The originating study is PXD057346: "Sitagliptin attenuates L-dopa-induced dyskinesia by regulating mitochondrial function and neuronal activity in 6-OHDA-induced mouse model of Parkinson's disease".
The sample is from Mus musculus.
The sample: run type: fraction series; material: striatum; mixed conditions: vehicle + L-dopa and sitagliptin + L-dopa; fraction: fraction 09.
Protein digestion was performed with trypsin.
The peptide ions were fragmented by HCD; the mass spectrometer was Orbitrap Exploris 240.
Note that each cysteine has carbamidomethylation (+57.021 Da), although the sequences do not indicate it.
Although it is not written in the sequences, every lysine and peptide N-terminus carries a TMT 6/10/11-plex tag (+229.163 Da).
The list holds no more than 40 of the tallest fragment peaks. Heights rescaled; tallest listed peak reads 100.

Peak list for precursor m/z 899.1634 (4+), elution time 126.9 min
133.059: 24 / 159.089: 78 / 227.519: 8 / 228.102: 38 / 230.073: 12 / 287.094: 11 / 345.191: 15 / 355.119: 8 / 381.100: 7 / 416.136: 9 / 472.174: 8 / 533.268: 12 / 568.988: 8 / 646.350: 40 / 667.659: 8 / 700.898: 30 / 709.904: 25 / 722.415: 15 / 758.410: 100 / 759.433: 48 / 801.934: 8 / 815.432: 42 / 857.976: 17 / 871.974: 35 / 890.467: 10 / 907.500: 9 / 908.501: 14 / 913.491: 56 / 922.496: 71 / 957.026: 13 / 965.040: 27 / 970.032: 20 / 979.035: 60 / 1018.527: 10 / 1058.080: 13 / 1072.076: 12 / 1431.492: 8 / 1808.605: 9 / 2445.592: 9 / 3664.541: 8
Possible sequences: {"DSTLIMQLLRDNLTLWTSDQQDDDGGEGNN": "90%"}
Precursor mass error: -15.2 ppm
Explained intensity: 74%
Bond coverage: 14 of 29
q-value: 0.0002
Source protein: 14-3-3 protein gamma (Ywhag, P61982)
Protein positions: 218-247
Observed mass: 3592.624 Da
Peak annotations: [(133.059, "y1"), (159.089, "imm(W)"), (230.073, "y2-NH3"), (287.094, "y3-NH3"), (345.191, "b1"), (416.136, "y4-NH3"), (472.174, "y5-H2O"), (533.268, "b3"), (646.350, "b4"), (700.898, "b10^2"), (758.410, "b11^2"), (759.433, "b5"), (815.432, "b12^2"), (871.974, "b13^2"), (890.467, "b6"), (913.491, "b14-H2O^2"), (922.496, "b14^2"), (970.032, "b15-H2O^2"), (979.035, "b15^2"), (1018.527, "b7"), (1072.076, "b16^2")]